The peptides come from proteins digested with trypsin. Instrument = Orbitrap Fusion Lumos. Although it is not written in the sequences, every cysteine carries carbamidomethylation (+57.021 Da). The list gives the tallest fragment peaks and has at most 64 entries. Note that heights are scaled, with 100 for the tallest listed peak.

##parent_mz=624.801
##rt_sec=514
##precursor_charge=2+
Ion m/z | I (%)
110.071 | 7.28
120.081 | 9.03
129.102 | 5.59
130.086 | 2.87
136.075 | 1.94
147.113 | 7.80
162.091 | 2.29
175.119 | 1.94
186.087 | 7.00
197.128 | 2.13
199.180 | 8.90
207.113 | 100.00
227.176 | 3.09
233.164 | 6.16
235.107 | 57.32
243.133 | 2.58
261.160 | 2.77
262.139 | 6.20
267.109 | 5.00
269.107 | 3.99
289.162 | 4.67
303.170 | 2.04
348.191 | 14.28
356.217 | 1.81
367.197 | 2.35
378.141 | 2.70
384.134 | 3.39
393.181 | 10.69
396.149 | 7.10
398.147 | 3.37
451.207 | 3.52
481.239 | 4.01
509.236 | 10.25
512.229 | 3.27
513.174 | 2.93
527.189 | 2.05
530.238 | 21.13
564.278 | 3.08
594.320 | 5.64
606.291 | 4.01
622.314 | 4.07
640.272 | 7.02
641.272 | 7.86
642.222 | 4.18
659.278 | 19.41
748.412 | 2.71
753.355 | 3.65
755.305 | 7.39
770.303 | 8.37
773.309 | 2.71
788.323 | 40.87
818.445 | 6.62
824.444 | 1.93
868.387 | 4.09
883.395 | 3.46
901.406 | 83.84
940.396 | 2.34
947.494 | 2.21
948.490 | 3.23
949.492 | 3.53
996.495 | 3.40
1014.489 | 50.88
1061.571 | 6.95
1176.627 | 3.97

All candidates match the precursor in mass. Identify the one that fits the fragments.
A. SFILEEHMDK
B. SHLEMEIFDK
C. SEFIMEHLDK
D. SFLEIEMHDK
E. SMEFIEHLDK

The answer is A.

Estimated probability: 99%
What each peak is:
ion	m/z
y1	147.11
y2	262.14
y3	393.18
y4	530.24
y5	659.28
y6	788.32
y7	901.41
y7 2+	451.21
y8	1014.49
b2	235.11
b3	348.19
y1-H2O	129.10
y1-NH3	130.09
y4-H2O	512.23
y5-H2O	641.27
y7-H2O	883.40
a2	207.11
internal-IL-CO	199.18
internal-IL	227.18
internal-FI-CO	233.16
internal-LE	243.13
internal-FI	261.16
internal-EH	267.11
internal-HM	269.11
internal-ILE	356.22
internal-EEH-H2O	378.14
internal-HMD	384.13
internal-EEH	396.15
internal-EHM	398.15
internal-LEEH	509.24
internal-EHMD	513.17
internal-EEHM	527.19
imm H	110.07
imm F	120.08